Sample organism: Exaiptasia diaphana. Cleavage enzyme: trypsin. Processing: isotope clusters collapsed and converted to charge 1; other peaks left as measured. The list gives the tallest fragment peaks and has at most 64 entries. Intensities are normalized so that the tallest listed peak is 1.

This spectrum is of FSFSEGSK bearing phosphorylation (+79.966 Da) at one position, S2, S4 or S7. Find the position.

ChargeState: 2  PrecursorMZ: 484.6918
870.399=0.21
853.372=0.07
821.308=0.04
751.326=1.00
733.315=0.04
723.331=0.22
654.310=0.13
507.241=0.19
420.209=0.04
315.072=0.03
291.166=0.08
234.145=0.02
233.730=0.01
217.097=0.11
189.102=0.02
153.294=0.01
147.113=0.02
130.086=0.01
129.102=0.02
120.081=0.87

When tested against b2+ at 315.072, y5+ at 507.241 and y6+ at 654.310, the placement at S2 holds and the placement at S4 does not. Supporting ion data: y3+ at 291.166, y5+ at 507.241 and y6+ at 654.310. Fit: S2, not S7. So it is S2: FS[+79.9663]FSEGSK.

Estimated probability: 0.99
Ion assignments: 120.081 (imm. F) | 129.102 (y1-H2O+) | 130.086 (y1-NH3+) | 147.113 (y1+) | 217.097 (b2-H3PO4+) | 234.145 (y2+) | 291.166 (y3+) | 315.072 (b2+) | 420.209 (y4+) | 507.241 (y5+) | 654.310 (y6+) | 723.331 (y7-H3PO4+) | 821.308 (y7+)